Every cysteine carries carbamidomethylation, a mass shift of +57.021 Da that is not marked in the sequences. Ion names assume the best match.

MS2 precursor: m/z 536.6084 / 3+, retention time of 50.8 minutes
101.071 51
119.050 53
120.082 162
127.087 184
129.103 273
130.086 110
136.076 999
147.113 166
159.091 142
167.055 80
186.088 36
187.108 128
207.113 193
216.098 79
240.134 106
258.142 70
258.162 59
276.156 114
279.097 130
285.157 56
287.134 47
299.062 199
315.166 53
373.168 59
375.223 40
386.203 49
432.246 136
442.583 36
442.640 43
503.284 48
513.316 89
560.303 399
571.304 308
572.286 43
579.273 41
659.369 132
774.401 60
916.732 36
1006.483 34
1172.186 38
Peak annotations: y1-H2O at 129.103, y1-NH3 at 130.086, imm Y at 136.076, y1 at 147.113, imm W at 159.091, int GAG at 186.088, int VS at 187.108, int SGA at 216.098, y2-H2O at 258.142, a2 at 258.162, y2 at 276.156, int YD at 279.097, int VGAG at 285.157, int SGAA at 287.134, int VSGA at 315.166, y3 at 375.223, y4 at 432.246, y5 at 503.284, y6 at 560.303, y7 at 659.369, y8 at 774.401
Suggested sequence: VWVSGAAYDVGAGVEK (firm)
Formula: C73H110N18O23
Calculated mass: 1606.7991 Da
Mass error: +2.6 ppm
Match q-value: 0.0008
Residues whose order the peaks leave open: V1-Y8

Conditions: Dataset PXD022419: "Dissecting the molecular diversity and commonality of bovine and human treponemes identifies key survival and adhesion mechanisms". Conditions of this sample: material: cell pellet. The digesting enzyme was trypsin. The mass spectrometer used for acquisition was Q Exactive.